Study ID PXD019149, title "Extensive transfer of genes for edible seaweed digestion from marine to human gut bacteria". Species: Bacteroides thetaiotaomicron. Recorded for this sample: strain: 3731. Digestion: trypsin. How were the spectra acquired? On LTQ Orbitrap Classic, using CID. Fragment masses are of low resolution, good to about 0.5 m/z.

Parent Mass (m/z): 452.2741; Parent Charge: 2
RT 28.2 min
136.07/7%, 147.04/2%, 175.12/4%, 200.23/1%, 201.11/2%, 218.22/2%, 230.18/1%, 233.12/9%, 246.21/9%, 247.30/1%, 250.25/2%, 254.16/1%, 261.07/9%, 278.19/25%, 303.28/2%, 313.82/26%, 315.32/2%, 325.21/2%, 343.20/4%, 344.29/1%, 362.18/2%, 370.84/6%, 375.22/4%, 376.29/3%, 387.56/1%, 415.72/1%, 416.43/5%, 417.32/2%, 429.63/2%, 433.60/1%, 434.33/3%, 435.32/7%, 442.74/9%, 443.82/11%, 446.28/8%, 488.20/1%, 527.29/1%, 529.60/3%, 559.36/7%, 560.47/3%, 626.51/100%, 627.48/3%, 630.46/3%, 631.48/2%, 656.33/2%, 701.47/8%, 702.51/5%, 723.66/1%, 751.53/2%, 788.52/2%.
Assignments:
175.12,y1
261.07,b2-NH3
278.19,b2
303.28,y2
313.82,y5++
370.84,y6++
375.22,b3
416.43,y3
626.51,y5
627.48,y5 13C
701.47,a6
Putative IDs: {"YNPILKR": "99%"}
Modified residues: none | Elemental formula: C42H70N12O10 | Mass error: -0.2 ppm | Backbone bonds with an ion: 6 of 6 | Source protein: Large ribosomal subunit protein bL33 (rpmG, Q8A9A0) | Species: Bacteroides thetaiotaomicron | Observed mass: 902.534 Da